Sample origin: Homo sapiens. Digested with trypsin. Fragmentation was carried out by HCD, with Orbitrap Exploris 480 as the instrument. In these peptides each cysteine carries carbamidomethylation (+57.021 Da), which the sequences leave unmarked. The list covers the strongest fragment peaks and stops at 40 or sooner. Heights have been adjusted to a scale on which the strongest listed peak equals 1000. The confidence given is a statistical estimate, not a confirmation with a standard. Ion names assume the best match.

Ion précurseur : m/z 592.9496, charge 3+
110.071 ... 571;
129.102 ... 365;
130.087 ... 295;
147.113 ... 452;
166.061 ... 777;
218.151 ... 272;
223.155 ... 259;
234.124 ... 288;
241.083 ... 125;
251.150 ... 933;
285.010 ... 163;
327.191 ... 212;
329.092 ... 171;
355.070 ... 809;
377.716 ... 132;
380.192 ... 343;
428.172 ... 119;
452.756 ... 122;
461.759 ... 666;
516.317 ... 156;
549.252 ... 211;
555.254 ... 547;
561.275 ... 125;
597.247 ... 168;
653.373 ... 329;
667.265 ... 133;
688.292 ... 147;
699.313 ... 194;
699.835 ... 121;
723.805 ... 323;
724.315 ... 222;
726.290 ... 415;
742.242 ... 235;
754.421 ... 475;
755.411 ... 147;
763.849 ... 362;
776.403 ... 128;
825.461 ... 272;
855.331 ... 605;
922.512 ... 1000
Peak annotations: 922.512 y9, 251.150 b2, 461.759 y9++, 855.331 b7, 110.071 immonium H, 555.254 y15+++, 754.421 y7, 147.113 y1, 726.290 b6, 129.102 y1-H2O, 763.849 y14++, 380.192 b3, 653.373 y6, 723.805 b13++, 130.087 y1-NH3, 825.461 y8, 218.151 y2, 223.155 a2, 327.191 y6++, 597.247 b5, 516.317 y5, 688.292 b12++, 377.716 y7++, 452.756 y9-H2O++, 428.172 b7++
Best hit: IHEGCEEPATHNALAK (confidence 99%)
Precursor error: +0.5 ppm; Explained intensity: 71%; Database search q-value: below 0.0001; Protein: Clathrin heavy chain 1 (CLTC, Q00610); Taxon: Homo sapiens; Order not shown by the fragments: G4-C5